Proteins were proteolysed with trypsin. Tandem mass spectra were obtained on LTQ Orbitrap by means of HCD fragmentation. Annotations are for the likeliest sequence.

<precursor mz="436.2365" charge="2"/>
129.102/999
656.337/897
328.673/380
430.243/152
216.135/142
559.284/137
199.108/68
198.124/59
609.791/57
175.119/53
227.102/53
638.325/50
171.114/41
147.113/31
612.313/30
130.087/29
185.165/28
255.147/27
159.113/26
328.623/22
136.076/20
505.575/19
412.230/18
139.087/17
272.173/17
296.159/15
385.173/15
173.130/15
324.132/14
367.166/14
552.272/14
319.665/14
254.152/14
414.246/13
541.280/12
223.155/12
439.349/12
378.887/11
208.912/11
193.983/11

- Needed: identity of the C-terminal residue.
  Arginine (R)

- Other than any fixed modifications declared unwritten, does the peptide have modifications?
  Modifications to report: none.

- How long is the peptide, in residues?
  Number of residues: 8.

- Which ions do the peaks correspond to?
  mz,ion
175.119,y1
198.124,b2-H2O
199.108,b2-NH3
216.135,b2
227.102,PE internal
255.147,y2-NH3
272.173,y2
296.159,b3-NH3
319.665,y6-H2O++
328.673,y6++
385.173,PEGT internal
412.230,y4-H2O
430.243,y4
541.280,y5-H2O
559.284,y5
638.325,y6-H2O
656.337,y6

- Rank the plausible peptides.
  SKPEGTPR (prob. 0.99)